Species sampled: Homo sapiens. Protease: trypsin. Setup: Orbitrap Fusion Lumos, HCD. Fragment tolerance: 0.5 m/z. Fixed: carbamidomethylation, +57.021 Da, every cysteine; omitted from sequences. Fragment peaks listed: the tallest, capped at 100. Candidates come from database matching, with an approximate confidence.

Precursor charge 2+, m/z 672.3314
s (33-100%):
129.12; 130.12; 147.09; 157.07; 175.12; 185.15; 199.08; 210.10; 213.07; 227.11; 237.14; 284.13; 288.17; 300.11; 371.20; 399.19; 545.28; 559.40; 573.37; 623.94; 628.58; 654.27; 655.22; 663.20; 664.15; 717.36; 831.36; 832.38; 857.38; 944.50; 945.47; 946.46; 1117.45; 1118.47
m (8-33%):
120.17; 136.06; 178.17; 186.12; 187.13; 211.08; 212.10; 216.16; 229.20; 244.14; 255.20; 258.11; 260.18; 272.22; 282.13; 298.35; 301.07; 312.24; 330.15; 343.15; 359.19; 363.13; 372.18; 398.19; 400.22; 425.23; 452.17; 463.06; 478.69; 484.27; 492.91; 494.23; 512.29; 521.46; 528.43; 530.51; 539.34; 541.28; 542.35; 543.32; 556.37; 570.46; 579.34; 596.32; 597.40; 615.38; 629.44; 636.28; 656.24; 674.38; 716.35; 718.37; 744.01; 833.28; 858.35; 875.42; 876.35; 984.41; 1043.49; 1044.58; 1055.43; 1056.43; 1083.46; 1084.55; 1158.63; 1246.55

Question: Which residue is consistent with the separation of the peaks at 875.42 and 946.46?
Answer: The two peaks differ by 71.04; this matches alanine (A), residue mass 71.04.

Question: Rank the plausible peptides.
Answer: PEGNASNKEELR
Probability: 0.99

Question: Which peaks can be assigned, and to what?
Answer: 157.07 -> y1-H2O; 175.12 -> y1; 199.08 -> a2; 227.11 -> b2; 284.13 -> b3; 288.17 -> y2; 398.19 -> b4; 452.17 -> b5-NH3; 556.37 -> b6; 559.40 -> y10^2; 623.94 -> y11^2; 663.20 -> prec-H2O^2; 674.38 -> y5; 875.42 -> y7; 946.46 -> y8; 1043.49 -> y9-NH3; 1056.43 -> b10; 1117.45 -> y10; 1118.47 -> y10 13C; 1246.55 -> y11

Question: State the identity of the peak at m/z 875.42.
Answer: That's y7 at m/z 875.42, in other words the last 7 residues (SNKEELR), charge 1+.

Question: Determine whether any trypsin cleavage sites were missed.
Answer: The chain stayed uncut after K8, which makes 1.